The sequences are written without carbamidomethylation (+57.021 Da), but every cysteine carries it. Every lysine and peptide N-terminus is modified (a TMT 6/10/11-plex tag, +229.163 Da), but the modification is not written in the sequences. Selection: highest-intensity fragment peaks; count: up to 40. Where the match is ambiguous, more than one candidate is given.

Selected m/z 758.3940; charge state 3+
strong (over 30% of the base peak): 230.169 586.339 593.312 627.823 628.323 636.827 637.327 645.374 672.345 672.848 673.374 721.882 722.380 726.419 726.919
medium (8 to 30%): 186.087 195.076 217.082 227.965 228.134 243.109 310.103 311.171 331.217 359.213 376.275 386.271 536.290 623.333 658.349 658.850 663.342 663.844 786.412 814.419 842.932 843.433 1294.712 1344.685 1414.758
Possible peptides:
* RPQQSSASNSAVQGGIQTDI (highly likely, 90%)
Chemical formula: C90[13C]4H158N29[15N]O35
Theoretical neutral mass: 2272.1610 Da
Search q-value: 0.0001
Organism: Drosophila melanogaster
Observed mass: 2272.160 Da
Peak annotations:
228.13 GGI internal
230.17 tag ion
243.11 QGG internal
386.27 b1
536.29 b8++
593.31 b9++
627.82 b10-H2O++
628.32 y6-H2O
636.83 b10++
637.33 b10++ isotope
663.34 b11-H2O++
663.84 b11-H2O++ isotope
672.35 b11++
672.85 b11++ isotope
721.88 b12++
722.38 b12++ isotope
814.42 b14++
842.93 b15++

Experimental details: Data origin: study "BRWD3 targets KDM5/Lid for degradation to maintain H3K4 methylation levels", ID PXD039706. The biological source of the sample is Drosophila melanogaster. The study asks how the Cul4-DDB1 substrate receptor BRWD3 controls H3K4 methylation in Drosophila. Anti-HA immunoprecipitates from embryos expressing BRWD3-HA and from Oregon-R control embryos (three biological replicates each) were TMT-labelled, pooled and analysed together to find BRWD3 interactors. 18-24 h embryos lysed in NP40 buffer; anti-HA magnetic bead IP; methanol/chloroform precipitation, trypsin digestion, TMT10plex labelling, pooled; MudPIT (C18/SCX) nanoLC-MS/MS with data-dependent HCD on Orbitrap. Conditions of this sample: material: embryos; time: 18-24 h after egg laying; extract: anti-HA immunoprecipitation; mixed conditions: BRWD3-HA IP and Oregon-R control IP, 3 replicates each. Enzyme: trypsin. MS/MS on Orbitrap Fusion, fragmentation by HCD.